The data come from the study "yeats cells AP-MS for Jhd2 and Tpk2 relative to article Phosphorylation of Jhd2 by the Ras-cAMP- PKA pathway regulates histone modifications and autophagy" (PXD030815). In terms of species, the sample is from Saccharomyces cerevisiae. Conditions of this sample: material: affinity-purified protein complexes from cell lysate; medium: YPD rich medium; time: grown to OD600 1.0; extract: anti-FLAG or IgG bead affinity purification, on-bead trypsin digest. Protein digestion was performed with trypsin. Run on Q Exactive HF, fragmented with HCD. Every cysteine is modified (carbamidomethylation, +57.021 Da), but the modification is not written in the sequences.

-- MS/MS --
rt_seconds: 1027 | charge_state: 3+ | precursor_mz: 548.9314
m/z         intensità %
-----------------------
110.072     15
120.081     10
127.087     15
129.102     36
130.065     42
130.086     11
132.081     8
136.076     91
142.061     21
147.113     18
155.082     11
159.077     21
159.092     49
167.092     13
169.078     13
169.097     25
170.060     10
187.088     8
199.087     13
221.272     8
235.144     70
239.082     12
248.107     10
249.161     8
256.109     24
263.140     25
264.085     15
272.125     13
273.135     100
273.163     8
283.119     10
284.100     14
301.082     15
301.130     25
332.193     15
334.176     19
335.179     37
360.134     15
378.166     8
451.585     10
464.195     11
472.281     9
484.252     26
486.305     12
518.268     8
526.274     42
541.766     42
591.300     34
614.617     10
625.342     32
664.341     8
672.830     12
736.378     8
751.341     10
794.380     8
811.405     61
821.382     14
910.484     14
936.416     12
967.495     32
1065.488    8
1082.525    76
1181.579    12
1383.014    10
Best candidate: KTSM[Oxidation]GRLM[Oxidation]FPMDAK
Reliability: 0.45
Could also be: KTSM[Oxidation]GRLMFPM[Oxidation]DAK - 0.30; KTSMGRLM[Oxidation]FPM[Oxidation]DAK - 0.05
The doubt is over which residue is modified.
Protein match: Triacylglycerol lipase 4 (TGL4, P36165)
Taxon: Saccharomyces cerevisiae
Peak labels (best match):
| m/z | ion |
|---|---|
| 147.113 | y1 +K |
| 167.092 | y3^2 +DA |
| 159.092 | b3^2 +KTS |
| 1181.579 | b10 |
| 591.300 | b10^2 |
| 129.102 | y1-H2O |
| 130.086 | y1-NH3 |
| 120.081 | Imm-F |